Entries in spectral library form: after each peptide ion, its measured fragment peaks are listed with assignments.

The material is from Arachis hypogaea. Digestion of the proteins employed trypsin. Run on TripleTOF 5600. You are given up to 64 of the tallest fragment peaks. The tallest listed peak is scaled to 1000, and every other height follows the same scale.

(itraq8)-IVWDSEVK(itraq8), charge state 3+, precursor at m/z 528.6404
110.070: 268
130.066: 138
136.076: 708
143.102: 514
145.098: 270
145.111: 131
147.110: 171
158.093: 129
159.091: 302 W immonium
159.102: 122
163.111: 171
175.117: 190
201.180: 838
203.184: 264
215.119: 187
219.193: 513
221.195: 154
251.151: 130
285.089: 175
289.211: 279
304.223: 179
305.202: 155
305.210: 449 cleaved tag
323.208: 124
323.226: 206
362.179: 147
376.239: 967
376.257: 191
379.213: 341
390.297: 145 a1
404.269: 230
404.285: 270
418.290: 871 b1
418.312: 263
451.314: 1000 y1
489.330: 676
494.231: 138
517.362: 790 b2
523.317: 147
550.377: 362 y2
565.260: 164
624.392: 122
625.408: 131
652.381: 431
652.411: 336
672.385: 224
673.379: 122
675.420: 153 a3
676.381: 124
690.420: 187
693.306: 123
765.453: 147
765.474: 130
766.465: 259 y4
775.414: 129
780.353: 292
818.463: 252 b4
908.548: 317
956.588: 154
964.565: 163
1034.551: 140 b6
1045.595: 247
1045.621: 187
1456.845: 129
P(correct): 0.99